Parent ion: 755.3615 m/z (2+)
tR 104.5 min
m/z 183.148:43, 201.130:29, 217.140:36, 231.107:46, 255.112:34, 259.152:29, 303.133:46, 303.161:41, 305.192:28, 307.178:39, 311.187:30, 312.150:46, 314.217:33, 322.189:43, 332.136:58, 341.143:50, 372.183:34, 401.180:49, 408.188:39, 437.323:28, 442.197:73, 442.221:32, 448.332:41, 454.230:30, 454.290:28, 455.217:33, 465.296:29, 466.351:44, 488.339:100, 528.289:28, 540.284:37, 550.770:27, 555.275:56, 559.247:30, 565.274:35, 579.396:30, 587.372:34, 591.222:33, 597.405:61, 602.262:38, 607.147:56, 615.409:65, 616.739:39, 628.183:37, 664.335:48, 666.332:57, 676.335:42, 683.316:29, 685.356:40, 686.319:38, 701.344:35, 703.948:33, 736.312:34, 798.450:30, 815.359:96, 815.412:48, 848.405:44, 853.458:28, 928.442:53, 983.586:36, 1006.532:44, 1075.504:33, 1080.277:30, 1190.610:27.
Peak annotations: b4 442.197 | b5 +I 555.275 | b6 +M 686.319 | b7 +E 815.359 | b8 +L 928.442 | b9 +F 1075.504
Candidates:
#1 TPDQIMELFDSIT | moderate, 75%
Observed mass: 1508.708 Da

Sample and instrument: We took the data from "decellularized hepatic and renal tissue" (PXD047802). The biological material was derived from Mus musculus. The study characterizes the extracellular matrix proteome (matrisome) of mouse liver and kidney scaffolds produced by whole-organ perfusion decellularization. Decellularized liver and kidney scaffolds were analyzed by label-free shotgun proteomics to compare tissue-specific matrisome composition. Proteolysis: trypsin. The mass spectrometer used for acquisition was impact II.